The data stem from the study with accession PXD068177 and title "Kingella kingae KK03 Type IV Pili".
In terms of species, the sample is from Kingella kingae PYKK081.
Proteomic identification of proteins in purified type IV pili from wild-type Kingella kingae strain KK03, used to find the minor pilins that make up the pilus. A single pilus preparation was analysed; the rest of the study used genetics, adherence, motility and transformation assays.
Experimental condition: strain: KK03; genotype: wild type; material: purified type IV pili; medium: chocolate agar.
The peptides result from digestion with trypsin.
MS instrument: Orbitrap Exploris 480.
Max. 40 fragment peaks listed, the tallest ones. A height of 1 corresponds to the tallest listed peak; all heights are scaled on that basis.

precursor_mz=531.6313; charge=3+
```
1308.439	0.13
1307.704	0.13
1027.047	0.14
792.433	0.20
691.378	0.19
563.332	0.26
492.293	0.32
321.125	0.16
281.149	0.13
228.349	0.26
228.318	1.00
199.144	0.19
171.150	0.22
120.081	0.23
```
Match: VVFLNEVTQAGIFR
Conf.: strong
Mass error: -0.1 ppm
Backbone bonds with an ion: 4 of 13
Protein: Protein-export protein SecB (secB, A0AAX2J1Y1)
Observed mass: 1591.872 Da
Order not shown by the fragments: F3-V7, T8-Q9, G11-R14
Ion assignments:
- 120.081: imm(F)
- 171.150: a2+
- 199.144: b2+
- 492.293: y4+
- 563.332: y5+
- 792.433: y7+